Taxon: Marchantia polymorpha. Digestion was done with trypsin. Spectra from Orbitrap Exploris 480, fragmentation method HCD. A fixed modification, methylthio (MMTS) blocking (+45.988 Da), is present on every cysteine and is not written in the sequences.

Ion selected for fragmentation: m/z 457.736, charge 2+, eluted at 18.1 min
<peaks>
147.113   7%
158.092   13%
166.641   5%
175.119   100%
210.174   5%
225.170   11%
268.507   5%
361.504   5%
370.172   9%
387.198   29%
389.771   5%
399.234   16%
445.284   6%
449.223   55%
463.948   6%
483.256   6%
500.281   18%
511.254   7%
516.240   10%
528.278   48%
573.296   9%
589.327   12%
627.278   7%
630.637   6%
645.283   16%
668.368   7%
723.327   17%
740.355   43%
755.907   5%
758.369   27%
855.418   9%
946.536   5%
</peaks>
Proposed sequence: RLEEPDR
ID confidence: 0.99
Monoisotopic mass: 913.4617 Da; Matched intensity: 79%; Backbone bonds with an ion: 5 of 6; Precursor neutral mass: 913.457 Da
Ions assigned: {"y1": 175.119, "precursor-NH3^2+": 449.223, "b4": 528.278, "b6": 740.355, "y3": 387.198, "y6": 758.369, "a4": 500.281, "b6-NH3": 723.327, "y5": 645.283, "b3": 399.234, "y1-NH3": 158.092, "y4": 516.240, "y3-NH3": 370.172, "b4-NH3": 511.254, "y5-H2O": 627.278}